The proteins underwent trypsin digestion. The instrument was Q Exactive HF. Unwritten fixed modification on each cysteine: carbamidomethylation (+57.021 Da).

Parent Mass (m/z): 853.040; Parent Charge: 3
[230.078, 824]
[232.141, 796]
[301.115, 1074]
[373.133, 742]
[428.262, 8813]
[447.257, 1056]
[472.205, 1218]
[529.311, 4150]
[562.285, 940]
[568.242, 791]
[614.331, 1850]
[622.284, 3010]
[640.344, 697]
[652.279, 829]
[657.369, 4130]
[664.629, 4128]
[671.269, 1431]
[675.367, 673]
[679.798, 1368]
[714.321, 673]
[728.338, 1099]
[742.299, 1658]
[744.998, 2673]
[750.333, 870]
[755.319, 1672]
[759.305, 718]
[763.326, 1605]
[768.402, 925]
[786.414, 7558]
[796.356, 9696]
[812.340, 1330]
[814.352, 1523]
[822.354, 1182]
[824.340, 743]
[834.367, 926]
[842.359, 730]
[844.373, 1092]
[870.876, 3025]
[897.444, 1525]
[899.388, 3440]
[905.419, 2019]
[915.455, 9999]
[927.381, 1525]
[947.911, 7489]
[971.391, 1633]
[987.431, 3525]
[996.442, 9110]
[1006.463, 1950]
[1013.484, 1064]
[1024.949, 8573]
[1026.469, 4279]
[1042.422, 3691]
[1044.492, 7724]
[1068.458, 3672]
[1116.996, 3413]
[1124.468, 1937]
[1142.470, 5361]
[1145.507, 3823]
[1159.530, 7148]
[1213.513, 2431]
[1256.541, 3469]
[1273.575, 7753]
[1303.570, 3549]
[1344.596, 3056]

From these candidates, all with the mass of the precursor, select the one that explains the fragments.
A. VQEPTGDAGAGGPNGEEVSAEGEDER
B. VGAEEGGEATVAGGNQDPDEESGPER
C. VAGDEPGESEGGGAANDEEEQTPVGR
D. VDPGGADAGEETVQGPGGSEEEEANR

C

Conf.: almost certain
Peaks accounted for: {"230.078": "internal ND", "232.141": "y(2)", "301.115": "internal AND", "373.133": "internal AGDE", "428.262": "y(4)", "472.205": "b(5)", "529.311": "y(5)", "640.344": "y(6)-NH3", "657.369": "y(6)", "755.319": "b(8)", "768.402": "y(7)-H2O", "786.414": "y(7)", "824.340": "b(9)-H2O", "842.359": "b(9)", "897.444": "y(8)-H2O", "915.455": "y(8)", "971.391": "b(10)", "1026.469": "y(9)-H2O", "1044.492": "y(9)", "1124.468": "b(13)-H2O", "1142.470": "b(13)", "1159.530": "y(10)", "1213.513": "b(14)", "1256.541": "y(11)-NH3", "1273.575": "y(11)", "1344.596": "y(12)"}